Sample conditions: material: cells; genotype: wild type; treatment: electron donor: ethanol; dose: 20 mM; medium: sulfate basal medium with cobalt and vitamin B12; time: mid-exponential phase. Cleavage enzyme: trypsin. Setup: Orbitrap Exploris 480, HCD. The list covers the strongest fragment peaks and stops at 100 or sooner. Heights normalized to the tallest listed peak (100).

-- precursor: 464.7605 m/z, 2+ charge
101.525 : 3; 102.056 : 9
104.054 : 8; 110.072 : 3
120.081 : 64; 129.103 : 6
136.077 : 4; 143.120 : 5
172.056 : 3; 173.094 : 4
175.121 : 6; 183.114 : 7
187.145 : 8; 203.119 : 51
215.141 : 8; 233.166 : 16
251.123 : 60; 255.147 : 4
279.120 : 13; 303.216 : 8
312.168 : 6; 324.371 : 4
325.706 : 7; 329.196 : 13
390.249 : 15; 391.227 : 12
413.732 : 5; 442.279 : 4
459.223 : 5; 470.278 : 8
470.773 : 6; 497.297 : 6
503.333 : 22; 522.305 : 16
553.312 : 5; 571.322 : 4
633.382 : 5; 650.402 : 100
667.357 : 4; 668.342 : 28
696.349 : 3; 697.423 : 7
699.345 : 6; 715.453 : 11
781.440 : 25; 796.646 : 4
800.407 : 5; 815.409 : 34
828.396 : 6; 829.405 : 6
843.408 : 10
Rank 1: FMFLSRK [0.99]
Mods: none
Formula: C44H69N11O9S
Calculated monoisotopic mass: 927.5000 Da
Error: +6.9 ppm
Share of listed intensity explained: 51%
From protein: Arginine--tRNA ligase (argS, A0A4P6HNX3)
Protein positions: 400-406
Order not shown by the fragments: R6-K7
Assigned peaks: y2 at 303.22; y3 at 390.25; y4 at 503.33; y5 at 650.40; y5++ at 325.71; y6 at 781.44; y6++ at 391.23; b2 at 279.12; y1-H2O at 129.10; y5-NH3 at 633.38; a2 at 251.12; M immonium at 104.05; F immonium at 120.08